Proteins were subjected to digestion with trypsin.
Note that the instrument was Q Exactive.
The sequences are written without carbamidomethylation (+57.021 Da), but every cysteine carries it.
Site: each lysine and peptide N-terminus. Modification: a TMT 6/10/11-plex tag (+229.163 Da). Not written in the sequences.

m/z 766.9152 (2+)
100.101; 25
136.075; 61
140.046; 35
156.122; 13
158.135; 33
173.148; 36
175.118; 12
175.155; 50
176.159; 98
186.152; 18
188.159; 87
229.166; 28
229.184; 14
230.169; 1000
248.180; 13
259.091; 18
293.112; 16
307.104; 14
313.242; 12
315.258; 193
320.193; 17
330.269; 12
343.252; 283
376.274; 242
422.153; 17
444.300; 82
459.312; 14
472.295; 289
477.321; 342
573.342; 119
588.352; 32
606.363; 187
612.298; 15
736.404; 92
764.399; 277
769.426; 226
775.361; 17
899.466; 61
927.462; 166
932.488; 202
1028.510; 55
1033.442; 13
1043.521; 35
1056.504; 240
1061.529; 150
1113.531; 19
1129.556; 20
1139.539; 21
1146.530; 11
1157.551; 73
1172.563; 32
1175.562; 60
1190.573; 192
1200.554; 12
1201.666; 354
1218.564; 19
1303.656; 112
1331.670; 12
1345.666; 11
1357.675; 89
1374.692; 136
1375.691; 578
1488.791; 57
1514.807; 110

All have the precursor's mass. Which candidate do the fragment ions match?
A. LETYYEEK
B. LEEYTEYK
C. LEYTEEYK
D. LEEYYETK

D.

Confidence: very strong
Ion assignments:
* 136.075 = imm. Y
* 230.169 = intact tag
* 259.091 = internal-EE
* 293.112 = internal-EY
* 315.258 = a1
* 343.252 = b1
* 376.274 = y1
* 422.153 = internal-EEY
* 444.300 = a2
* 459.312 = y2-H2O
* 472.295 = b2
* 477.321 = y2
* 573.342 = a3
* 588.352 = y3-H2O
* 606.363 = y3
* 736.404 = a4
* 764.399 = b4
* 769.426 = y4
* 899.466 = a5
* 927.462 = b5
* 932.488 = y5
* 1028.510 = a6
* 1043.521 = y6-H2O
* 1056.504 = b6
* 1061.529 = y6
* 1129.556 = a7
* 1139.539 = b7-H2O
* 1157.551 = b7
* 1172.563 = y7-H2O
* 1190.573 = y7